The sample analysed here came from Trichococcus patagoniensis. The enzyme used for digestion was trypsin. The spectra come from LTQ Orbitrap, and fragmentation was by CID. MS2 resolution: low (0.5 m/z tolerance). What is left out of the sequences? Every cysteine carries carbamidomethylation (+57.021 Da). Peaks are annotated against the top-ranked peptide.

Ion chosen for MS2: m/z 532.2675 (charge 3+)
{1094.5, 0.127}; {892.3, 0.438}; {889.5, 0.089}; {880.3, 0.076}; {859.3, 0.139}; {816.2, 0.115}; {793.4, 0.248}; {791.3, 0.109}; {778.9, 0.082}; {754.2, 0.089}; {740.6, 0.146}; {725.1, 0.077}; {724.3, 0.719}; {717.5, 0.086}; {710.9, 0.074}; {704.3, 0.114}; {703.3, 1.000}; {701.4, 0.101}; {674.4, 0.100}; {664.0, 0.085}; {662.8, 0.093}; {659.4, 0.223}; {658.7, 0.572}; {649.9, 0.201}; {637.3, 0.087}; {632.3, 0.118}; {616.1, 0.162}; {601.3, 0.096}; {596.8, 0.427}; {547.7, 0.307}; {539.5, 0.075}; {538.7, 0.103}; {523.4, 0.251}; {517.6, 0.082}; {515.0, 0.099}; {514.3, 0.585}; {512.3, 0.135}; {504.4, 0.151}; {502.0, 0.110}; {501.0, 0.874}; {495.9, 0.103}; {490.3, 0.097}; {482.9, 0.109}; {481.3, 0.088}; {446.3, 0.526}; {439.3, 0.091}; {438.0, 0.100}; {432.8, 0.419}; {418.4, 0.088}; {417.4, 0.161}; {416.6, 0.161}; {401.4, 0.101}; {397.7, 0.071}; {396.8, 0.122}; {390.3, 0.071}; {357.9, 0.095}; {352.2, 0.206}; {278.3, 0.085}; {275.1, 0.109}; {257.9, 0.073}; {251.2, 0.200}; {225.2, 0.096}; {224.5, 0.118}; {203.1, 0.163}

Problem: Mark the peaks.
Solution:
- 275.1: y2
- 501.0: y4
- 616.1: y5
- 703.3: y6
- 352.2: y6²⁺
- 859.3: y8
- 601.3: y11²⁺
- 658.7: y12²⁺
- 724.3: y13²⁺
- 793.4: b7
- 892.3: b8
- 446.3: b8²⁺
- 490.3: b9²⁺
- 1094.5: b10
- 547.7: b10²⁺
- 257.9: y2-NH3
- 538.7: b10-H2O²⁺
- 401.4: y11³⁺ or y7²⁺
- 502.0: y4 iso1
- 704.3: y6 iso1

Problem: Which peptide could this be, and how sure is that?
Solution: FMDKLTGVSDPEQK
Confidence in the match: 99%

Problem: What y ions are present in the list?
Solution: y2, y4, y5, y6, y8, y11, y12 and y13.

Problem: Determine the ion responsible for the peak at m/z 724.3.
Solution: The peak at m/z 724.3 is the ion y13²⁺, which here means the last 13 residues (MDKLTGVSDPEQK), charge 2+.

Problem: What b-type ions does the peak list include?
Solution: b7, b8, b9 and b10.